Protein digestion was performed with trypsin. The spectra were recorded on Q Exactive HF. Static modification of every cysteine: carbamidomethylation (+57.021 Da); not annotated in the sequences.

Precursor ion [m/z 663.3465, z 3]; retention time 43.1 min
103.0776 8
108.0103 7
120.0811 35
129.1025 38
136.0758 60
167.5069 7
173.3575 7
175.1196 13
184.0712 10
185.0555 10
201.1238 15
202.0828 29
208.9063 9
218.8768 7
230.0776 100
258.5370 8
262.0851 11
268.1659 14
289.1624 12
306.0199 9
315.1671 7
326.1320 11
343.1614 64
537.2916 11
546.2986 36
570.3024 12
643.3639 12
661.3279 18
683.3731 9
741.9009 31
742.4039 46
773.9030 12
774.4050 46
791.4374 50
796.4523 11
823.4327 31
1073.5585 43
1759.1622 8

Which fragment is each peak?
175.1196 (y1 +R); 289.1624 (y2 +N); 546.2986 (y4 +KE); 661.3279 (y5 +D); 774.4050 (y6 +I); 1073.5585 (y9 +GNK); 537.2916 (y9(2+)); 643.3639 (y11(2+) +LV); 773.9030 (y13(2+) +NM(+15.99)); 823.4327 (y14(2+) +V); 230.0776 (b2 +ND); 343.1614 (b3 +I); 741.9009 (y13-CH4SO(2+)); 791.4374 (y14-CH4SO(2+)); 326.1320 (b3-NH3); 202.0828 (a2); 315.1671 (a3); 262.0851 (int. NM(+15.99)); 742.4039 (y13-CH4SO(2+)+i)

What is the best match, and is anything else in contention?
NDIVNM(+15.99)LVGNKIDKENR
Confidence: near certain, 99%

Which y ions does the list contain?
y1, y2, y4, y5, y6, y9, y11, y13 and y14.

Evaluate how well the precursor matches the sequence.
The m/z should be 663.3458 in theory, so the error is +1.0 ppm.

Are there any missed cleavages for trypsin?
The missed-cleavage count is 2, with no cut after K11 and K14.

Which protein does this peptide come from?
Ras-related protein Rab-18 (RAB18, Q9NP72), residues 113 to 129.